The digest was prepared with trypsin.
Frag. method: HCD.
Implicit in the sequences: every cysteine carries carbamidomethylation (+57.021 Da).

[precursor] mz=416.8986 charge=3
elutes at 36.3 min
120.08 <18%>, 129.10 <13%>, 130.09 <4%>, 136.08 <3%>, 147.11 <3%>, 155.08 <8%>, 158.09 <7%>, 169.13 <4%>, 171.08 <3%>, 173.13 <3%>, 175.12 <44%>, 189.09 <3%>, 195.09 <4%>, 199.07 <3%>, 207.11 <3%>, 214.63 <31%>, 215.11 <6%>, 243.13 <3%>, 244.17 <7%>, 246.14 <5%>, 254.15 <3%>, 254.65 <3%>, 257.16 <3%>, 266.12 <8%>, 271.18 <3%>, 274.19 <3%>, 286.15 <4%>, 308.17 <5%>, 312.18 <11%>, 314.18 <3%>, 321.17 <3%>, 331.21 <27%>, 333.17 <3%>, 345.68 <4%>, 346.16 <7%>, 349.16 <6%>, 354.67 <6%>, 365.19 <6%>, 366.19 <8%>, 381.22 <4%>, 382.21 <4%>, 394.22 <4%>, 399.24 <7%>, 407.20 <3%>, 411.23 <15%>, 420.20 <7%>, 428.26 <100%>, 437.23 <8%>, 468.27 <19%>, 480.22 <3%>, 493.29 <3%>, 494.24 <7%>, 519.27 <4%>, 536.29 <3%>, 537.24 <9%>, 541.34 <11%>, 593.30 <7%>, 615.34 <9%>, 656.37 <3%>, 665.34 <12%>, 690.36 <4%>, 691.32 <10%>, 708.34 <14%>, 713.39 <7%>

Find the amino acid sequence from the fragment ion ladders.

Precursor: m/z 416.8986; charge: 3+; neutral mass: 1247.674 Da.

y ladder from the C-terminus, baseline water + proton = 19.018:
y1 175.12: +156.10 = R
y2 274.19: +99.07 = V
y3 331.21: +57.02 = G
y4 428.26: +97.05 = P
y5 541.34: +113.08 = L/I
y6 656.37: +115.03 = D
y7 713.39: +57.02 = G
What is left from the last y ion to MH+: 535.29 = a gap of unknown composition

b ions, from the N-terminus, starting at a proton (1.007):
b(n) 366.19: +365.18 = a gap of unknown composition
b(n) 437.23: +71.04 = A
b(n) 536.29: +99.06 = V
b(n) 708.34: +172.05 = possibly D + G

What the steps support is [gap 365.18]AVGDLPGVR; they leave the rest open. Read L as L or I.

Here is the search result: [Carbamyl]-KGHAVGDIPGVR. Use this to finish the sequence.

365.18 = [Carbamyl]-KGH (calculated 365.181)
Total: 1247.673 Da calculated, 1247.674 Da from the precursor.

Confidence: high, 99%
Interpreted peaks: {"155.08": "internal PG", "158.09": "y(1)-NH3", "175.12": "y(1)", "195.09": "internal GH", "214.63": "y(4)++", "254.15": "internal PGV", "257.16": "y(2)-NH3", "266.12": "internal GHA", "271.18": "y(5)++", "274.19": "y(2)", "308.17": "internal HAV", "314.18": "y(3)-NH3", "331.21": "y(3)", "346.16": "b(7)-NH3++", "349.16": "b(3)-NH3", "354.67": "b(7)++", "365.19": "internal GHAV", "366.19": "b(3)", "411.23": "y(4)-NH3", "420.20": "b(4)-NH3", "428.26": "y(4)", "437.23": "b(4)", "519.27": "b(5)-NH3", "536.29": "b(5)", "541.34": "y(5)", "656.37": "y(6)", "691.32": "b(7)-NH3", "708.34": "b(7)", "713.39": "y(7)"}